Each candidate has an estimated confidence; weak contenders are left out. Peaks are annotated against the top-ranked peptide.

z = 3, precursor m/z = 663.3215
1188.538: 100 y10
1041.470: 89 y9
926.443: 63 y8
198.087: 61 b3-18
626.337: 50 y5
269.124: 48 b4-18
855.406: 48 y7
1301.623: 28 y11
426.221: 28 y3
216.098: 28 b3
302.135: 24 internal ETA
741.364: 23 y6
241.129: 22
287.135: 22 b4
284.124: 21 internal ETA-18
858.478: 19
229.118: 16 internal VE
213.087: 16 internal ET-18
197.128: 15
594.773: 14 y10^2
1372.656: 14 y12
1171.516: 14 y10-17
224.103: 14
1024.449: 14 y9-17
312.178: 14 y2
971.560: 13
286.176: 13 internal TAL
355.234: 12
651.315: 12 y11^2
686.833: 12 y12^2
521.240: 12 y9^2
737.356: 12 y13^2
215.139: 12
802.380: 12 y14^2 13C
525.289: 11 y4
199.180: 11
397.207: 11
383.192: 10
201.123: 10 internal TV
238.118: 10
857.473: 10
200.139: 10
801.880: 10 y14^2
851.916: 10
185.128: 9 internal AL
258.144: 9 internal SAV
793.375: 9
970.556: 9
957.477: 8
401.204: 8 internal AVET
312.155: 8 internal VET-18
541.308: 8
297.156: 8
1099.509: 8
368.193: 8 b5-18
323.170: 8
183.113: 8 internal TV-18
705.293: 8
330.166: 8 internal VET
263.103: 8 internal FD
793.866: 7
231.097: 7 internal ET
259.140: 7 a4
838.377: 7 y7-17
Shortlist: {"GASAVETALFDANDTVNHR": "secure"}
Modified residues: none; Elemental formula: C83H130N26O31; Monoisotopic mass: 1986.9395 Da; Intensity explained: 79%; Organism: Chlorobaculum tepidum; Measured neutral mass: 1986.943 Da; Residues whose order the peaks leave open: G1-S3, H18-R19

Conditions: Derived from Chlorobaculum tepidum TLS. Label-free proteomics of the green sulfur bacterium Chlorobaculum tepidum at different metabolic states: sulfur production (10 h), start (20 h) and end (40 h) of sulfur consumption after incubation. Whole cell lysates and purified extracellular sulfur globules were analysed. Sample details: material: whole cell lysate; time: 40 hours post incubation. The proteins were cleaved with trypsin. MS2 fragmentation method: HCD.